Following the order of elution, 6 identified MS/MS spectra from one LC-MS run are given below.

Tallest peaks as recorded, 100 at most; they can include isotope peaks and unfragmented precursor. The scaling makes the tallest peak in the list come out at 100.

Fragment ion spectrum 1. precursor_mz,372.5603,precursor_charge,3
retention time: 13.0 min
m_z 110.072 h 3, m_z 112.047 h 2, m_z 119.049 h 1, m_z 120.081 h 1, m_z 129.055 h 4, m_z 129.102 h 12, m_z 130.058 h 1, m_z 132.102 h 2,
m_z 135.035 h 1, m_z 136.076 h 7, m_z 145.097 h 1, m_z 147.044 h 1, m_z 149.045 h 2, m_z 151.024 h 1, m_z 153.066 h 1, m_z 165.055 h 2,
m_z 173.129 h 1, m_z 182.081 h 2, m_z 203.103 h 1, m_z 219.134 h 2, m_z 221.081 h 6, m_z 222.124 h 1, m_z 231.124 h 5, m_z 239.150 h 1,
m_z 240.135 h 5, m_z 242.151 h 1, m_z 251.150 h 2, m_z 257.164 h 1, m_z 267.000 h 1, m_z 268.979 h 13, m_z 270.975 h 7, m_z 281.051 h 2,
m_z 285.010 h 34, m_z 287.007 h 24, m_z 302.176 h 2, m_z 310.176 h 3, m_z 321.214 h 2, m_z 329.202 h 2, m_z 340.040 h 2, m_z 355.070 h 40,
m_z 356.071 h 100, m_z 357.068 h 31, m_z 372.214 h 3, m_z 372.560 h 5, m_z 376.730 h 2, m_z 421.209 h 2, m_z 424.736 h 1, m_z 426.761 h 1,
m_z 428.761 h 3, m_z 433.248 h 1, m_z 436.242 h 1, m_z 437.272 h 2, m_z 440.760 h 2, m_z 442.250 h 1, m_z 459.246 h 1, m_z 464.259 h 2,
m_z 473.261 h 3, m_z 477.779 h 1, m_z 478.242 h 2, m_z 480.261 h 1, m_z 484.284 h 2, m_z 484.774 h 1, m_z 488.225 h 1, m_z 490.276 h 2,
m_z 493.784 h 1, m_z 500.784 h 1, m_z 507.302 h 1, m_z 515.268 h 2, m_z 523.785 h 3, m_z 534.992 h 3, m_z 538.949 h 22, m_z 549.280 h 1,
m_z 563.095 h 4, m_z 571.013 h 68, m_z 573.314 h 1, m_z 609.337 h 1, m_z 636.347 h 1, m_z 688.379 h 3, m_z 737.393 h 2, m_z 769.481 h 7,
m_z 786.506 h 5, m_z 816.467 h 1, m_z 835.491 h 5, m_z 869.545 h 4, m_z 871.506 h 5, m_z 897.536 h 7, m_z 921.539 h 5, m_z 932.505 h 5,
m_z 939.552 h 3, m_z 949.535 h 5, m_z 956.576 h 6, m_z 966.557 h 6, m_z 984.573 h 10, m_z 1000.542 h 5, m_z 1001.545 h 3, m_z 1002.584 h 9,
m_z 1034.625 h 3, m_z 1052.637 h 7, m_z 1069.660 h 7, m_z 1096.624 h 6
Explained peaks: y1 +L = 132.102, y2 +S = 219.134, y5 2+ +KQQ = 302.176, b4 2+ = 257.164, b5 2+ +K = 321.214, b6 +Q = 769.481, b7 +Q = 897.536, b8 +S = 984.573, b6-NH3 2+ = 376.730, b7-NH3 2+ = 440.760, b8-H2O = 966.557, a7 = 869.545, a8 = 956.576, prec 3+ = 372.560
First choice: RLRSKQQSL
Posterior probability: 0.90
Elemental formula: C46H86N18O14 | Mass error: +1.8 ppm | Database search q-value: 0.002 | Protein match: Max dimerization protein 3 (MXD3, Q9BW11) | Protein positions: 122-130 | Protein's organism: Homo sapiens

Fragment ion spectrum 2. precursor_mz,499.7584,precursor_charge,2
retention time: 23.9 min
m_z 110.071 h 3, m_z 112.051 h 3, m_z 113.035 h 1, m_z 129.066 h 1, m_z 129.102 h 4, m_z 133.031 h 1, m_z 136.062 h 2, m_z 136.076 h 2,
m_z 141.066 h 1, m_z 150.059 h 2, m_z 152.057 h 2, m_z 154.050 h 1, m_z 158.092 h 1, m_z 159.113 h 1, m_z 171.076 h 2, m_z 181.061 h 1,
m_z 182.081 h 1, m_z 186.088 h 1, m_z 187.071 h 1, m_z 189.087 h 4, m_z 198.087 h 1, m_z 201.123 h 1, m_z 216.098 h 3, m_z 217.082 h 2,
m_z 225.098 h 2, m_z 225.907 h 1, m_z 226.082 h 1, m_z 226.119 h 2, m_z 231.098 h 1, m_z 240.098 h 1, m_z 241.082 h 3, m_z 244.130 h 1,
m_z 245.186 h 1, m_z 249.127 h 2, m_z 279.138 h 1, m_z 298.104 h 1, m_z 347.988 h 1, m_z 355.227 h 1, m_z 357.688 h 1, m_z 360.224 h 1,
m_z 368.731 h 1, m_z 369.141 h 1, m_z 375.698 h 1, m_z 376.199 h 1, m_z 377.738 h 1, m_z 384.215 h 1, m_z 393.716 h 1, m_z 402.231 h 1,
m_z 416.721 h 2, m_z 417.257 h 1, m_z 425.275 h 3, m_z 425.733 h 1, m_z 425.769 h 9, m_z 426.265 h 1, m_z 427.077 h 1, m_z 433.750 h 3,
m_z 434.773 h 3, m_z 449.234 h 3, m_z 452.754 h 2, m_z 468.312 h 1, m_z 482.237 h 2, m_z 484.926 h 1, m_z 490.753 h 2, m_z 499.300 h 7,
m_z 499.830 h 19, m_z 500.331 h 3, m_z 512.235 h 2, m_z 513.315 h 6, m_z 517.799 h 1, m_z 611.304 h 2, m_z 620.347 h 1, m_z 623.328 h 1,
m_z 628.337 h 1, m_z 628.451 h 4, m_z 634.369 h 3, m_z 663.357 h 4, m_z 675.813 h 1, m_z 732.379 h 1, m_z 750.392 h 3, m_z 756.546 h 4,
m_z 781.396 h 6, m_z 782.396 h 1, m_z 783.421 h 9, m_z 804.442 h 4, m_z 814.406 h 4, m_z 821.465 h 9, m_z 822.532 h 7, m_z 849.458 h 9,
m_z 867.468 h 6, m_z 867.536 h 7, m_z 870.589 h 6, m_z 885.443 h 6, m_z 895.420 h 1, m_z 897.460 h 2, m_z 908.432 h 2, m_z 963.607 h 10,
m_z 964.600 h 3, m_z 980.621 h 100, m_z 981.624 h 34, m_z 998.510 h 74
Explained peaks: y1 +M = 150.059, y2 +V = 249.127, y6 = 783.421, y7 +N = 897.460, y7 2+ = 449.234, b2 +TN = 216.098, b5 +YRK = 663.357, b6 +S = 750.392, b6 2+ = 375.698, b7 +V = 849.458, b2-H2O = 198.087, b6-H2O = 732.379, b7-NH3 2+ = 416.721, a7 = 821.465, prec-H2O 2+ = 490.753, prec = 998.510, immonium Y = 136.076
First choice: TNYRKSVM
Posterior probability: 0.90
Elemental formula: C42H71N13O13S | Mass error: +0.7 ppm | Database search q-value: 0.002 | Protein match: Calretinin (CALB2, P22676) | Protein positions: 241-248 | Protein's organism: Homo sapiens

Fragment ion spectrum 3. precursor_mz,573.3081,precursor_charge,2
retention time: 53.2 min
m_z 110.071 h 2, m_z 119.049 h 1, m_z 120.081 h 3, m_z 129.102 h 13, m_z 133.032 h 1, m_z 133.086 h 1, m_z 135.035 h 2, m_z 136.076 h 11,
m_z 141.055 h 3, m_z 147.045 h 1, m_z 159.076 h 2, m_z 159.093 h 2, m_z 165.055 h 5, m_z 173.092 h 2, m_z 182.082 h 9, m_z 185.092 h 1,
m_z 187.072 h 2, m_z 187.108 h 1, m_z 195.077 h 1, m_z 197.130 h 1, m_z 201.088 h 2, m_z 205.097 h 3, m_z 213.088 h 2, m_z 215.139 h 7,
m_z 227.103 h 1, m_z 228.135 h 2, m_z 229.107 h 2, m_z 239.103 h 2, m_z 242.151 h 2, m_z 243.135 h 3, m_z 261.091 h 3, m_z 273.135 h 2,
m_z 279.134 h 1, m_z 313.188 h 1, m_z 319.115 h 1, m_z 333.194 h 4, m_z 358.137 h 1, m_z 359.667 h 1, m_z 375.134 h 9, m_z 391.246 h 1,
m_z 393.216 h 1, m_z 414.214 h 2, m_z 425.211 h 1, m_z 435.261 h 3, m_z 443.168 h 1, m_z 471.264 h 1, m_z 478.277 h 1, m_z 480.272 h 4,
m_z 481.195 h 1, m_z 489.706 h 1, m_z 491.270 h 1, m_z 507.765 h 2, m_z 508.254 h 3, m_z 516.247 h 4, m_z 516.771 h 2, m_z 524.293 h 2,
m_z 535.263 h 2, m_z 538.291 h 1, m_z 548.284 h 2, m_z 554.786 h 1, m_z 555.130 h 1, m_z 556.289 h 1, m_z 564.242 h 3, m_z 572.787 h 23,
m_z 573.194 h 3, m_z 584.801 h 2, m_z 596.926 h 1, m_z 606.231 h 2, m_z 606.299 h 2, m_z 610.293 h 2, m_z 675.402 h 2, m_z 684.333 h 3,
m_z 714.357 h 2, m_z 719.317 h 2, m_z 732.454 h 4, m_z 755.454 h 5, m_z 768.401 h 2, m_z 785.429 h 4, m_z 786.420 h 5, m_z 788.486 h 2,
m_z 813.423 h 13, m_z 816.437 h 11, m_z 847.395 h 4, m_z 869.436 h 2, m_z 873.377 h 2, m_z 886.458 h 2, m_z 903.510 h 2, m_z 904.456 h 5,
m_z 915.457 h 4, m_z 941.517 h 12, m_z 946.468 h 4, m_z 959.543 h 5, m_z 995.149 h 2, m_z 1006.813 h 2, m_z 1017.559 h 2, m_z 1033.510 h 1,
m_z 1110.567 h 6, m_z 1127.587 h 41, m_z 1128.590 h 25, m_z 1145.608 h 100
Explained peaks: y1 +W = 205.097, y2 +K = 333.194, y5 +RSV = 675.402, y6 +I = 788.486, y8 +GN = 959.543, y8 2+ = 480.272, b2 +GE = 187.072, b4 +GN = 358.137, b7 +IRS = 714.357, b8 +V = 813.423, b9 +K = 941.517, b9 2+ = 471.264, b6-NH3 = 610.293, a2 = 159.076, a8 = 785.429, prec = 1145.608, immonium W = 159.093
First choice: GEGNIRSVKW
Posterior probability: 0.90
Elemental formula: C50H80N16O15 | Mass error: +2.4 ppm | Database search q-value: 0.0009 | Protein match: Vacuolar protein sorting-associated protein 41 homolog (VPS41, P49754) | Protein positions: 170-179 | Protein's organism: Homo sapiens

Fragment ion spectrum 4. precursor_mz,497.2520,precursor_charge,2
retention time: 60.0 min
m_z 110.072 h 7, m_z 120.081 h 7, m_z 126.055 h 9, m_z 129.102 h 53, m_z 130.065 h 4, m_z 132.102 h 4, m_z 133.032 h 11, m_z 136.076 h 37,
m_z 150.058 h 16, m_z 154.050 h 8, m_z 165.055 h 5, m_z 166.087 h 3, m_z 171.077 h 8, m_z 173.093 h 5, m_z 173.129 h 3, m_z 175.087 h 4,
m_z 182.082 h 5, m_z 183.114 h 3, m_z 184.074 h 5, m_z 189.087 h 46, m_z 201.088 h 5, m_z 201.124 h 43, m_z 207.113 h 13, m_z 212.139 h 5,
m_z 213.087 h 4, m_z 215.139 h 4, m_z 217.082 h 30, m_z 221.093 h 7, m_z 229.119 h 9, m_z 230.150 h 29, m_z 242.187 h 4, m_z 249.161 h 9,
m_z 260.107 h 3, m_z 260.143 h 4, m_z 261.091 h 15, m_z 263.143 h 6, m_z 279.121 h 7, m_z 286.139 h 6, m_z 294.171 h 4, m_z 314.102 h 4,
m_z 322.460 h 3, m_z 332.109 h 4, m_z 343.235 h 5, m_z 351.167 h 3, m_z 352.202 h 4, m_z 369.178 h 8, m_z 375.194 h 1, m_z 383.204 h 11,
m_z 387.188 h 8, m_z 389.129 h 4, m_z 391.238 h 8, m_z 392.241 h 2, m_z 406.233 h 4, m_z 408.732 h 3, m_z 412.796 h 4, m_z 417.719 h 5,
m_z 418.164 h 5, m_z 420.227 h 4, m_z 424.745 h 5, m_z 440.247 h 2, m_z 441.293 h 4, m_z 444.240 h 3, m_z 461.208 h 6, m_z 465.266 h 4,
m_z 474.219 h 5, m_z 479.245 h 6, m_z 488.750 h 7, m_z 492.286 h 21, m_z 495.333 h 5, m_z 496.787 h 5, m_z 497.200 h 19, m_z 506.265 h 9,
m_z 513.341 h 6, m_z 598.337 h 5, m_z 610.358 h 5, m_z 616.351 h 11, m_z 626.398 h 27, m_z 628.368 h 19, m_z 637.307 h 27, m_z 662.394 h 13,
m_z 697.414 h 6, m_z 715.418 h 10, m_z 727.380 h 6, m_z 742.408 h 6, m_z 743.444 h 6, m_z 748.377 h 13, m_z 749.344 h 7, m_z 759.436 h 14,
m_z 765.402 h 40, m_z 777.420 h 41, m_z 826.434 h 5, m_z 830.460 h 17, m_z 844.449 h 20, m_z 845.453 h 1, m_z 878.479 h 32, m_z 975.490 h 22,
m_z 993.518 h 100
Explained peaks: y1 +M = 150.058, y2 +I = 263.143, y3 +K = 391.238, y4 +T = 492.286, y6 +GI = 662.394, y7 +D = 777.420, b2 +SE = 217.082, b3 +D = 332.109, b4 +G = 389.129, b8 = 844.449, b3-H2O = 314.102, b8-H2O = 826.434, a2 = 189.087, internal DGI = 286.139, internal ITK = 343.235, internal DGIT = 387.188, y3 iso1 = 392.241, b8 iso1 = 845.453
First choice: SEDGITKIM
Posterior probability: 0.99
Elemental formula: C41H72N10O16S | Mass error: +4.6 ppm | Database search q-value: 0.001 | Protein match: Enoyl-CoA delta isomerase 2 (ECI2, O75521) | Protein positions: 146-154 | Protein's organism: Homo sapiens

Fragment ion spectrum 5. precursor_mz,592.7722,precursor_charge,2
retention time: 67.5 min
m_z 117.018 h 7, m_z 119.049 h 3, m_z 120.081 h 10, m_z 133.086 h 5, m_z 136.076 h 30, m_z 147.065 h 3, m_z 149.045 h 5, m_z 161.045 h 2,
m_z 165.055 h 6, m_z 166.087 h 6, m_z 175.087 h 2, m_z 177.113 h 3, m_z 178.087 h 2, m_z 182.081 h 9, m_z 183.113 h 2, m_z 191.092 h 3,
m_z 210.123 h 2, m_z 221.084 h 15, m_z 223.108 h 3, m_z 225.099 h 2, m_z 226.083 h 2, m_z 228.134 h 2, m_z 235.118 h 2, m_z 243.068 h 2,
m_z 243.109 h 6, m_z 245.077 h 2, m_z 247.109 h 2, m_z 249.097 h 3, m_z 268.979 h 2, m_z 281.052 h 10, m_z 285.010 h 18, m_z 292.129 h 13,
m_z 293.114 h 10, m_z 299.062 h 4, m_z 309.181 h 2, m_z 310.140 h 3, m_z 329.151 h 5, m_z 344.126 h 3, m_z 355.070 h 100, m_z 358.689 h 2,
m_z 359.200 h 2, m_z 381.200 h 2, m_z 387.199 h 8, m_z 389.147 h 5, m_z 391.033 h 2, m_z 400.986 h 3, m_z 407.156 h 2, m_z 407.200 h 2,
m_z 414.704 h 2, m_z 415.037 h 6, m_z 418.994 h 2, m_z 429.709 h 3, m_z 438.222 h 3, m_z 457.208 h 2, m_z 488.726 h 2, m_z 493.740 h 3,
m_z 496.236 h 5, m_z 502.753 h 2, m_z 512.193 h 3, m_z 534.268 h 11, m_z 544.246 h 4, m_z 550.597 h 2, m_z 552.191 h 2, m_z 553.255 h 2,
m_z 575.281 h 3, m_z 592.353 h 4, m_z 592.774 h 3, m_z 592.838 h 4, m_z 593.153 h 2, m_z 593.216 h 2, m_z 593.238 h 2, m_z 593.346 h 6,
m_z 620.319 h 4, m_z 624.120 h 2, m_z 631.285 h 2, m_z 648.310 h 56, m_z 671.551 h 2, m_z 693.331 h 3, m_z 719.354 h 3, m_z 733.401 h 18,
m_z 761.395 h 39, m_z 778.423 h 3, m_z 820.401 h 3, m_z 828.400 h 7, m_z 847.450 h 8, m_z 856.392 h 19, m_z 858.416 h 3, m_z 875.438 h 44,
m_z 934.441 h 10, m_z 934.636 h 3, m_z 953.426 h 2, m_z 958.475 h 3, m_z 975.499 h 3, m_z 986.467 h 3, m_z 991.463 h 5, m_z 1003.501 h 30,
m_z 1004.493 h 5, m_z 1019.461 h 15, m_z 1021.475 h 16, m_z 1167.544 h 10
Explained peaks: y1 +F = 166.087, y2 +Y = 329.151, y5 +RAY = 719.354, y6 +T = 820.401, y7 +N = 934.441, y8 +S = 1021.475, b6 = 693.331, b7 +Y = 856.392, b8 +Y = 1019.461, a2 = 223.108, a7 = 828.400, a8 = 991.463, prec 2+ = 592.774, immonium F = 120.081, immonium Y = 136.076
First choice: YSNTRAYYF
Posterior probability: 0.99
Elemental formula: C56H73N13O16 | Mass error: +0.0 ppm | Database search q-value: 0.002 | Protein match: Cyclic GMP-AMP synthase (CGAS, Q8N884) | Protein positions: 242-250 | Protein's organism: Homo sapiens
Probably mixed in: RTEFNLNQY (2+), giving y1 = 182.081, y2 = 310.140, b3 = 387.199, b4 = 534.268, b5 = 648.310, b6 = 761.395, b7 = 875.438, b8 = 1003.501

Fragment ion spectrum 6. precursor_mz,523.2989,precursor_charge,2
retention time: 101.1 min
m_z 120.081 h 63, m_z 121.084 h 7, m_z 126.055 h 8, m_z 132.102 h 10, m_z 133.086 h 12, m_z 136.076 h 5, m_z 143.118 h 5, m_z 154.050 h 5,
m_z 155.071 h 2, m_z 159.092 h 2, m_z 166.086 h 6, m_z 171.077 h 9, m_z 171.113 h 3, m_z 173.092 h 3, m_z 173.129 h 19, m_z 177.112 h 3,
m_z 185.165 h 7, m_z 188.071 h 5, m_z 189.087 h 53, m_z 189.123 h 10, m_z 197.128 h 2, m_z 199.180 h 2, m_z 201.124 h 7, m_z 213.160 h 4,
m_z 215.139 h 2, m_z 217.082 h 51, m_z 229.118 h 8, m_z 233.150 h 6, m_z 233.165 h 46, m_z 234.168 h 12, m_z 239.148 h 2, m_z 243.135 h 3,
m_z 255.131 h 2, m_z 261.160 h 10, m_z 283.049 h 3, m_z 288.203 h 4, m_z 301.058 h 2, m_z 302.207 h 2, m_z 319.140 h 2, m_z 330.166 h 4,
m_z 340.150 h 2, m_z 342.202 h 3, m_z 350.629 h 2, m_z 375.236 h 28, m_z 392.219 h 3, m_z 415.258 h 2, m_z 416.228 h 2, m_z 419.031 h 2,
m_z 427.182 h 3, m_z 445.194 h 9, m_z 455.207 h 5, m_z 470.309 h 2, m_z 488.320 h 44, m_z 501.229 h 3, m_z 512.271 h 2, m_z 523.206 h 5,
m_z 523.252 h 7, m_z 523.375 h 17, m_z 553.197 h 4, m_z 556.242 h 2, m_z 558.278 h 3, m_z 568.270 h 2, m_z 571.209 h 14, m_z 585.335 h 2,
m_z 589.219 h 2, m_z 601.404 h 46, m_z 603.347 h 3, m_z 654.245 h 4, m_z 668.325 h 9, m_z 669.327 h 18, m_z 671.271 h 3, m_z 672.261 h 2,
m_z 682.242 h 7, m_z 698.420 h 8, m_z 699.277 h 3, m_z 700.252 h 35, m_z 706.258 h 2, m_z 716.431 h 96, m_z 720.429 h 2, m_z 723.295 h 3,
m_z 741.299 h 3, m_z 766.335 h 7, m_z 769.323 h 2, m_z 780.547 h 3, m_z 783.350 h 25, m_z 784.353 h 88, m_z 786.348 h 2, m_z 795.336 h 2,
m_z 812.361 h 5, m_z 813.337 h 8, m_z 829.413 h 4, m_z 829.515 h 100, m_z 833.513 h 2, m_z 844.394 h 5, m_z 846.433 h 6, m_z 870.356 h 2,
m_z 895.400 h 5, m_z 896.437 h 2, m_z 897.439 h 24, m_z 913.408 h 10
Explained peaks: y1 +L = 132.102, y2 +R = 288.203, y3 +S = 375.236, y4 +I = 488.320, y5 +L = 601.404, y6 +D = 716.431, y7 +L = 829.515, y7 2+ = 415.258, b2 +SE = 217.082, b3 +L = 330.166, b4 +D = 445.194, b5 +L = 558.278, y4-H2O = 470.309, y6-H2O = 698.420, b4-H2O = 427.182, a2 = 189.087, internal IS-CO = 173.129, internal IS = 201.124, internal EL-CO = 215.139, internal LD = 229.118, internal EL = 243.135, internal LDL = 342.202
First choice: SELDLISRL
Posterior probability: 0.99
Elemental formula: C45H80N12O16 | Mass error: +1.6 ppm | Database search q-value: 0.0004 | Protein match: C-1-tetrahydrofolate synthase, cytoplasmic (MTHFD1, P11586) | Protein positions: 765-773 | Protein's organism: Homo sapiens

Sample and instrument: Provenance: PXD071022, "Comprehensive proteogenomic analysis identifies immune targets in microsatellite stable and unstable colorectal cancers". The sample derives from Homo sapiens. Sample details: material: primary tumor tissue (colon); clinical group: colorectal signet ring cell carcinoma; extract: HLA class I peptides (W6/32 immunoprecipitation). Undigested sample; no protease applied. Instrument = Orbitrap Ascend.